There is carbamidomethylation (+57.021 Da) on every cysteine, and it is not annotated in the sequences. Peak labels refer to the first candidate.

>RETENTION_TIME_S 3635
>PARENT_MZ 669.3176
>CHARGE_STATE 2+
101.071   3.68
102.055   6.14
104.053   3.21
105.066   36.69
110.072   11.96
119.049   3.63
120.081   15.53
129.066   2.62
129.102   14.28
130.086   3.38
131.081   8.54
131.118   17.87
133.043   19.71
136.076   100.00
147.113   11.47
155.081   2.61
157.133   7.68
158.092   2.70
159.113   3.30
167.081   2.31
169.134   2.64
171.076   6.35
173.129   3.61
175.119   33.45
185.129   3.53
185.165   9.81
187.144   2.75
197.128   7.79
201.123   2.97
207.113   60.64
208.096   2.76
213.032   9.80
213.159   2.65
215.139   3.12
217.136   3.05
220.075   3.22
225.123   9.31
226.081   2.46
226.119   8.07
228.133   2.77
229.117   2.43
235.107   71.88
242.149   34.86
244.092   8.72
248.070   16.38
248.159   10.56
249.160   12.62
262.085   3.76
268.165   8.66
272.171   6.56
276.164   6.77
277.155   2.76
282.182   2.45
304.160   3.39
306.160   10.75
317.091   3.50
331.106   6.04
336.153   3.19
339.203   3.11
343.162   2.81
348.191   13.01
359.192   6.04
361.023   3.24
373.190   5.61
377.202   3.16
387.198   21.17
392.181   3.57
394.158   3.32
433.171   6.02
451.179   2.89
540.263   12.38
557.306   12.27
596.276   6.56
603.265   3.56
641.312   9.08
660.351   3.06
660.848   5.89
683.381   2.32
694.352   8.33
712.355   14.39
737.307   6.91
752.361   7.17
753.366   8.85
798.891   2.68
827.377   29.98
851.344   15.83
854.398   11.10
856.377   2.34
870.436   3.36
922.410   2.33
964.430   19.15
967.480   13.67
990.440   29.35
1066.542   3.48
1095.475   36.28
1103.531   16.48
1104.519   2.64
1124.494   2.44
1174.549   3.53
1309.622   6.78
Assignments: 102.055 [Imm-E]; 129.102 [y1-H2O]; 130.086 [y1-NH3]; 136.076 [Imm-Y]; 147.113 [y1]; 207.113 [a2]; 235.107 [b2]; 248.159 [y2]; 336.153 [int(ATY)]; 348.191 [b3]; 359.192 [y3-H2O]; 377.202 [y3]; 392.181 [int(LYD)]; 394.158 [int(TYE)]; 451.179 [int(YDAT)]; 540.263 [y4]; 641.312 [y5]; 712.355 [y6]; 827.377 [y7]; 990.440 [y8]; 1103.531 [y9]; 1174.549 [y10]
Likeliest peptide: YALYDATYETK (99%)
PTMs: none | Calculated mass: 1336.6187 Da | Error: +1.5 ppm | Share of listed intensity explained: 41% | Bonds covered: 10 of 10 | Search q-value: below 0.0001 | Precursor neutral mass: 1336.621 Da | Order not shown by the fragments: none
Further peaks fit a co-eluting peptide: SCCTSVNEVICHGIPDR, charge 3, m/z 668.63; its peaks: 175.119 [y1]; 248.070 [b2]; 387.198 [y3]; 557.306 [y5]; 854.398 [y7]; 967.480 [y8]; 1066.542 [y9]; 1309.622 [y11]

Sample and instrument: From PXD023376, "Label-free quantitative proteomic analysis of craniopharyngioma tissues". Sampled organism(s): Homo sapiens. The sample: material: tumor tissue; clinical group: papillary craniopharyngioma. The peptides result from digestion with trypsin. Instrument = Q Exactive Plus; fragmentation = HCD.